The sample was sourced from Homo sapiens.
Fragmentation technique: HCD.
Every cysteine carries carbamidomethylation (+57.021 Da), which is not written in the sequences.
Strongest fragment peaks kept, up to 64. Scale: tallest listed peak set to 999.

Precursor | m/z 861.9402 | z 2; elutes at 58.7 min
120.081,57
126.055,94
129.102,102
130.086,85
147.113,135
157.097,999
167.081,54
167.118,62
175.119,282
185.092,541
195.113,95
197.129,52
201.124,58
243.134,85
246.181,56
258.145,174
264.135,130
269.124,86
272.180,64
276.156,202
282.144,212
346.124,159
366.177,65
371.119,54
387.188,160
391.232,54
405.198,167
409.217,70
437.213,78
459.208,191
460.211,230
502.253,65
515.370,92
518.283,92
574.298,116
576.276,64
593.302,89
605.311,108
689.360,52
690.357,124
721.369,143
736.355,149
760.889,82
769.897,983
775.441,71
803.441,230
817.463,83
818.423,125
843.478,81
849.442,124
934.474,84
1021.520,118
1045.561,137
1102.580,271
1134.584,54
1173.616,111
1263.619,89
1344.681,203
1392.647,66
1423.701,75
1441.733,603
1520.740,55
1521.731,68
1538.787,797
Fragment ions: {"147.113": "y1 +K", "276.156": "y2 +E", "405.198": "y3 +E", "518.283": "y4 +I", "605.311": "y5 +S", "736.355": "y6 +M", "849.442": "y7 +I", "1045.561": "y9 +PV", "1102.580": "y10 +G", "1173.616": "y11 +A", "1344.681": "y13 +GN", "1441.733": "y14 +P", "721.369": "y14^2+", "1538.787": "y15 +P", "769.897": "y15^2+", "818.423": "y16^2+ +P", "185.092": "b2 +SP", "282.144": "b3 +P", "129.102": "y1-H2O", "130.086": "y1-NH3", "258.145": "y2-H2O", "387.188": "y3-H2O", "760.889": "y15-H2O^2+", "167.081": "b2-H2O", "264.135": "b3-H2O", "157.097": "a2", "167.118": "internal-PP-CO", "195.113": "internal-PP", "197.129": "internal-PV", "201.124": "internal-SI", "243.134": "internal-IE", "269.124": "internal-PGN", "366.177": "internal-PPGN", "437.213": "internal-PPGNA", "459.208": "internal-SIEE"}
Putative peptide: SPPPGNAGPVIMSIEEK
Reliability: secure, 99%
Modified residues: none
Formula: C75H123N19O25S
Monoisotopic mass: 1721.8658 Da
Bonds covered: 14 of 16
Source protein: Polyadenylate-binding protein 2 (PABPN1, Q86U42)
Protein's organism: Homo sapiens